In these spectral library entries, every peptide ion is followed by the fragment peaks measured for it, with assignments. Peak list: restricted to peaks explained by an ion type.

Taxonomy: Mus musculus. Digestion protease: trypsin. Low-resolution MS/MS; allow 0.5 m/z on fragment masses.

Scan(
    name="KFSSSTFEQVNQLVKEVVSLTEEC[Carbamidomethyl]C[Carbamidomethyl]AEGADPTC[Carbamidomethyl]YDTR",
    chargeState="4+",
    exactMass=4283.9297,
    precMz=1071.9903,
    mz=[1595.79, 1383.68, 1305.71, 1285.51, 1284.55, 1155.54, 1098.57, 1042.44, 1028.36, 1027.42, 1026.01, 977.44, 976.92, 927.27, 913.42, 912.46, 715.26, 714.25, 554.29, 456.73, 391.16, 276.16],
    ab=[71, 86, 103, 123, 226, 352, 100, 65, 220, 567, 140, 119, 127, 79, 528, 1000, 72, 179, 103, 105, 89, 475],
    assignment=["b14", "b12", "b23++", "y11 isotope", "y11", "y10", "y9", "b9", "y8 isotope", "y8", "b18++", "b25+++", "b17++", "b16++", "y7 isotope", "y7", "y5 isotope", "y5", "y4", "y7++", "y3", "y2 or b2"]
)
Match probability: 99%

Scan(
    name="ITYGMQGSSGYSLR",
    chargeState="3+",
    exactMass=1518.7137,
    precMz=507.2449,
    mz=[826.31, 769.41, 734.27, 683.41, 682.36, 596.24, 595.32, 538.25, 435.17, 375.15, 215.15, 187.11, 175.13, 136.05],
    ab=[574, 327, 358, 209, 849, 289, 1000, 444, 402, 741, 425, 483, 855, 919],
    assignment=["y8", "y7", "b7-NH3", "y6 isotope", "y6", "y5 isotope", "y5", "y4", "b4", "y3", "b2", "a2", "y1", "imm. Y"]
)
Match probability: 99%

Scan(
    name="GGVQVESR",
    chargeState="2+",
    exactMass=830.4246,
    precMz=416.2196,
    mz=[717.38, 619.20, 618.21, 601.24, 490.25, 391.18, 359.19, 261.98, 214.00, 175.16],
    ab=[172, 226, 1000, 287, 299, 376, 222, 604, 216, 591],
    assignment=["y6", "y5 isotope", "y5", "y5-NH3", "y4", "y3", "y6++", "y2", "b3", "y1"]
)
Match probability: 99%